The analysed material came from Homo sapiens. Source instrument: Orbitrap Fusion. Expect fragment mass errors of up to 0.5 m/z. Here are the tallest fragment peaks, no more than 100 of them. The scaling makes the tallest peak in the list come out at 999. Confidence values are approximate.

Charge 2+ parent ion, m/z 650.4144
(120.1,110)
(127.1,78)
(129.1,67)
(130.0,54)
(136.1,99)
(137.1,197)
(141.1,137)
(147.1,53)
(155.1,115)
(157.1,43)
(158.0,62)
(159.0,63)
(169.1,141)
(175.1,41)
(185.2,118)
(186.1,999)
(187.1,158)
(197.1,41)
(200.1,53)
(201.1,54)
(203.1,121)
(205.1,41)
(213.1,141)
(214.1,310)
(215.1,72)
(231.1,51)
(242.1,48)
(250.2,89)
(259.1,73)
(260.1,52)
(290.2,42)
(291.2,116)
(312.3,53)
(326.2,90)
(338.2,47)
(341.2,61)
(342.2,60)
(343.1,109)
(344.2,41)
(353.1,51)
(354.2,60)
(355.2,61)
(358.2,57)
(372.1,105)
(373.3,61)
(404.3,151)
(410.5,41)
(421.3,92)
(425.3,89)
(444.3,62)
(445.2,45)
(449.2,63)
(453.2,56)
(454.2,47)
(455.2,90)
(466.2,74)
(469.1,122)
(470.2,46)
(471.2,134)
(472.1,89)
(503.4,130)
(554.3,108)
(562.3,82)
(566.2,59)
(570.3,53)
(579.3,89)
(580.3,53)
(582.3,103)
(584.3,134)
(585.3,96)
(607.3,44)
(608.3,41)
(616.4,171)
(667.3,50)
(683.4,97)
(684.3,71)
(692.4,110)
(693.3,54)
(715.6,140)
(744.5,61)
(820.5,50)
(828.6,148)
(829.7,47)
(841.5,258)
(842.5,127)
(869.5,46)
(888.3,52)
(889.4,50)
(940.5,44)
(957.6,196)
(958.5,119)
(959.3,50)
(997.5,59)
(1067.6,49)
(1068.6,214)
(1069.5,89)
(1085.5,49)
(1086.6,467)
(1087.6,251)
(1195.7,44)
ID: NVEELVIVLK(+8.01)K(+8.01)
Certainty: firm
Monoisotopic mass: 1298.8144 Da
Share of listed intensity explained: 41%
Backbone bonds with an ion: 9 of 10
Protein match: Coatomer subunit beta (COPB1, P53618)
Neutral mass: 1298.814 Da
Order not shown by the fragments: N1-V2
Fragment annotation: y1 = 155.1 | y2 = 291.2 | y3 = 404.3 | y4 = 503.4 | y5 = 616.4 | y6 = 715.6 | y7 = 828.6 | y8 = 957.6 | y9 = 1086.6 | b2 = 214.1 | b3 = 343.1 | b4 = 472.1 | b6 = 684.3 | y1-H2O = 137.1 | b2-NH3 = 197.1 | b3-NH3 = 326.2 | b4-NH3 = 455.2 | b6-NH3 = 667.3 | a2 = 186.1 | a4 = 444.3 | y7 isotope = 829.7 | y8 isotope = 958.5 | y9 isotope = 1087.6